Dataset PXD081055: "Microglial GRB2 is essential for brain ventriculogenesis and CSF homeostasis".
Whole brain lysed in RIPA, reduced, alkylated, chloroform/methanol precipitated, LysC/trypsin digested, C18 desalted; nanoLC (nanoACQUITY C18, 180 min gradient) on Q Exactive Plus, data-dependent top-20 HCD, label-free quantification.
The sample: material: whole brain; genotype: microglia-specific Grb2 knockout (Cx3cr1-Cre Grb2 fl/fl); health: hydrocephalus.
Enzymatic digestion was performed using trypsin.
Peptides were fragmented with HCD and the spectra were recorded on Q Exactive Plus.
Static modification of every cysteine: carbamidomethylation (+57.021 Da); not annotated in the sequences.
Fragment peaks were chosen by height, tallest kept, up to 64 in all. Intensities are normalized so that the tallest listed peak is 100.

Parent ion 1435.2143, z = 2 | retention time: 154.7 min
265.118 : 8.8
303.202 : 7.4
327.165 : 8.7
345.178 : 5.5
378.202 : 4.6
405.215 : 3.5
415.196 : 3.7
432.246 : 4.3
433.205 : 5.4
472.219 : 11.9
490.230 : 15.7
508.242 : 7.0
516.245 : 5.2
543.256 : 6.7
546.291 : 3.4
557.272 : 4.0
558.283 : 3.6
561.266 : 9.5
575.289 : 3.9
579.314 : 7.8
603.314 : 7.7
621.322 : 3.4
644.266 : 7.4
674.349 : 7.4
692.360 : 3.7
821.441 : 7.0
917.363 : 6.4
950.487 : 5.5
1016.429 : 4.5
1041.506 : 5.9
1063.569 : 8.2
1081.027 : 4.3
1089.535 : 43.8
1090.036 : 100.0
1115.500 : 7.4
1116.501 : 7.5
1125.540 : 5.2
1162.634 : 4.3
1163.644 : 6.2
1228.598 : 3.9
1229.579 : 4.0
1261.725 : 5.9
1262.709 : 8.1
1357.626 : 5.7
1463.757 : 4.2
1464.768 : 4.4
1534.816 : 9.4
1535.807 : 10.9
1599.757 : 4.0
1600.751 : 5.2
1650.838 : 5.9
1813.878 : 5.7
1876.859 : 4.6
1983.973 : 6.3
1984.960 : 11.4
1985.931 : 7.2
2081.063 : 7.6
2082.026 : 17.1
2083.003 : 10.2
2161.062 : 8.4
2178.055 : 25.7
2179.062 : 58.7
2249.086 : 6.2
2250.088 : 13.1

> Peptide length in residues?
The peptide has 27 residues.

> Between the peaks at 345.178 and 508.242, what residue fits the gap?
The peaks are 163.064 apart, matching tyrosine (Y) with residue mass 163.063.

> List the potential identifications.
1. GSVTYIAPPGNYDASDVVLELEFEGVK - 0.99

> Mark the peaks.
1090.036 is y20 2+ M+1, 2179.062 is y20 M+1, 1089.535 is y20 2+, 2178.055 is y20, 490.230 is b5-H2O, 2250.088 is y21 M+1, 1984.960 is y18 M+1, 1535.807 is y14 M+1, 1534.816 is y14, 327.165 is b4-H2O, 2161.062 is y20-NH3, 1063.569 is y9, 579.314 is y5, 603.314 is b6-H2O, 674.349 is b7-H2O, 303.202 is y3, 644.266 is internal PPGNYD, 508.242 is b5, 821.441 is y7, 1983.973 is y18, 2249.086 is y21, 1163.644 is y10 M+1, 1261.725 is y11, 950.487 is y8, 345.178 is b4, 433.205 is internal FEGV, 378.202 is internal TYI, 1464.768 is y13 M+1, 432.246 is y4, 1162.634 is y10, 1081.027 is y20-NH3 2+, 1463.757 is y13, 692.360 is b7, 621.322 is b6

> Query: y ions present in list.
y3, y4, y5, y7, y8, y9, y10, y11, y13, y14, y18, y20 and y21.